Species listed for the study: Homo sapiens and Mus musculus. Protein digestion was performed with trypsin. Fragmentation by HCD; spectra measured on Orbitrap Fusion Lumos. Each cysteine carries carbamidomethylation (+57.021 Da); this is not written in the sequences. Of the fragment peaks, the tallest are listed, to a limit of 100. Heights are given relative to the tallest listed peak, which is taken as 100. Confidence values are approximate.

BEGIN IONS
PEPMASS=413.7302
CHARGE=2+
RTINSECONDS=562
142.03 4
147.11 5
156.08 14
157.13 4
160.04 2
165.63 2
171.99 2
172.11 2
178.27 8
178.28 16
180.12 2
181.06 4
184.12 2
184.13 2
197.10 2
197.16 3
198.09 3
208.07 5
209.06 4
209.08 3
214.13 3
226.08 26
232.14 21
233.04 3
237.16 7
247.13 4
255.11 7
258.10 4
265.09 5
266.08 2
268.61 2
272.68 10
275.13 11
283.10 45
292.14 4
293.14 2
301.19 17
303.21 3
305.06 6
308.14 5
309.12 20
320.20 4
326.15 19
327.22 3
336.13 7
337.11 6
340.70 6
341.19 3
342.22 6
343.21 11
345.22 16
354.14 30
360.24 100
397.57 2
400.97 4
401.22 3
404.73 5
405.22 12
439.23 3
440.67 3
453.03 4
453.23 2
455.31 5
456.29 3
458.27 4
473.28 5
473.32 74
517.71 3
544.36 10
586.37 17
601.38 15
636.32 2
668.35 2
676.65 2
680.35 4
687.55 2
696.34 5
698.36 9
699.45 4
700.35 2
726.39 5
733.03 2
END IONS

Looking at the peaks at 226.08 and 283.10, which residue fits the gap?
That is a gap of 57.02, so it matches glycine (G) (residue mass 57.02).

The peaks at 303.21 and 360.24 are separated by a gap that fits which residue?
gap=57.03; residue=glycine (G); residue mass=57.02

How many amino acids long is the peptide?
Length: 8 residues.

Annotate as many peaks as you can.
| m/z | ion |
|---|---|
| 147.11 | y1 |
| 198.09 | a2 |
| 208.07 | b2-H2O |
| 209.06 | b2-NH3 |
| 214.13 | int GR |
| 226.08 | b2 |
| 237.16 | y4++ |
| 255.11 | a3 |
| 265.09 | b3-H2O |
| 266.08 | b3-NH3 |
| 272.68 | y5++ |
| 283.10 | b3 |
| 301.19 | y6++ |
| 303.21 | y2 |
| 326.15 | a4 |
| 327.22 | int IGR |
| 336.13 | b4-H2O |
| 337.11 | b4-NH3 |
| 342.22 | y3-H2O |
| 343.21 | y3-NH3 |
| 354.14 | b4 |
| 360.24 | y3 |
| 404.73 | precursor-H2O++ |
| 405.22 | precursor-NH3++ |
| 455.31 | y4-H2O |
| 456.29 | y4-NH3 |
| 473.32 | y4 |
| 544.36 | y5 |
| 601.38 | y6 |
| 680.35 | b7 |

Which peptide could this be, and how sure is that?
[-17.0265]-QNGAIGRK
Estimated confidence: 0.99

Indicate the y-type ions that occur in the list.
y1, y2, y3, y4, y5 and y6.

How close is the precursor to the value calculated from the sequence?
theoretical_mz=413.7301; error=+0.2 ppm.